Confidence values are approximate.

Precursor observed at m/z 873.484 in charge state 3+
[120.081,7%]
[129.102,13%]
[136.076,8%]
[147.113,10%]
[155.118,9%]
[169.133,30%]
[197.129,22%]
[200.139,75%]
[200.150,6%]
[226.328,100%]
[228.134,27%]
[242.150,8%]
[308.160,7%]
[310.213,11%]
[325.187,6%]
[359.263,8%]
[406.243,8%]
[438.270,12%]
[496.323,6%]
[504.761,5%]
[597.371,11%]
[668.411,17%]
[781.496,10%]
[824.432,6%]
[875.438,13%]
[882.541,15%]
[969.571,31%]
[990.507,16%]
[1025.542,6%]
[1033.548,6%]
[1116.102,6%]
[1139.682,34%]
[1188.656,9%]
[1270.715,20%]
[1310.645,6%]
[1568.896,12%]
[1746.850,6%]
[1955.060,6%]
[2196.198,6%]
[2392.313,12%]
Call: QVPVLQTNNGPSLMGLSTIATHLVK
Confidence: confident, 99%
Modifications: none; Molecular formula: C115H196N32O35S; Intensity explained: 62%; Cleavages seen: 12 of 24; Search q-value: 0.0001; Species: Rattus norvegicus
Fragment matches: 200.14 a2+, 1139.68 y11+, 969.57 y9+, 169.13 int VP-CO, 228.13 b2+, 197.13 int VP, 1270.72 y12+, 668.41 y6+, 882.54 y8+, 129.10 y1-H2O+, 438.27 int PVLQ, 310.21 int PVL, 597.37 y5+, 781.50 y7+, 147.11 y1+, 242.15 int LQ, 359.26 y3+, 406.24 b4-H2O+, 308.16 b3-NH3+, 496.32 y4+, 1033.55 b10-H2O+, 325.19 b3+

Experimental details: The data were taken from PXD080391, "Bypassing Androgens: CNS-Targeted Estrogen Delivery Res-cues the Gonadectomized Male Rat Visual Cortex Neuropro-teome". The sample under study is from Rattus norvegicus. The study asks how androgen deprivation by orchiectomy changes the visual cortex proteome of male Brown Norway rats. It also tests whether brain-targeted estradiol delivery from DHED prodrug eye drops reverses these changes. The discovery comparison is intact (naive) versus orchiectomized rats, n=5 each; a second set compares orchiectomized rats given DHED or vehicle eye drops for 21 days. Recorded for this sample: strain: Brown Norway; material: visual cortex. Enzyme used for proteolysis: trypsin. Instrument of acquisition: Orbitrap Exploris 480.